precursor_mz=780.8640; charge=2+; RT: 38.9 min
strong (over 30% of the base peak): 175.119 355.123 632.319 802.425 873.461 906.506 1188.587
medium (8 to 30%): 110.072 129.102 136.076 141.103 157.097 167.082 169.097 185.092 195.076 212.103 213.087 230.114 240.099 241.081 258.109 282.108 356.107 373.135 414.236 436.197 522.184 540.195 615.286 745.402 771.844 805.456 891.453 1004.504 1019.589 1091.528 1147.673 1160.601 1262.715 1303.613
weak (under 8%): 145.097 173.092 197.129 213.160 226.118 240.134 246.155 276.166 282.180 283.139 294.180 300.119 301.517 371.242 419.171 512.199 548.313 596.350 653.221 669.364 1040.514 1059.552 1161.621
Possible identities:
  QEDPSMAGLPVC(+57.02)TR, 99%
Molecular formula: C63H105N19O23S2 | Monoisotopic mass: 1559.7072 Da | Precursor error: +4.0 ppm | Bond coverage: 11 of 13 | Source protein: FHA domain-containing protein (OGH68_05580, A0ABY6IL14) | Location: 128-141 | Protein's organism: Streptomyces peucetius | Measured neutral mass: 1559.713 Da
Peak annotations:
157.097  internal-PS-28
167.082  internal-PS-18
175.119  y1
185.092  internal-PS
197.129  internal-PV
213.087  internal-DP
230.114  a2
240.099  b2-18
241.081  b2-17
258.109  b2
276.166  y2
282.108  internal-DPS-18
300.119  internal-DPS
355.123  b3-18
356.107  b3-17
373.135  b3
419.171  y3-17
436.197  y3
540.195  b5-17
615.286  y5-17
632.319  y5
745.402  y6
802.425  y7
873.461  y8
1004.504  y9
1091.528  y10
1188.587  y11
1303.613  y12

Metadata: The sample under study is from Streptomyces peucetius subsp. caesius. enzyme=trypsin. Spectra from Q Exactive HF, fragmentation method HCD.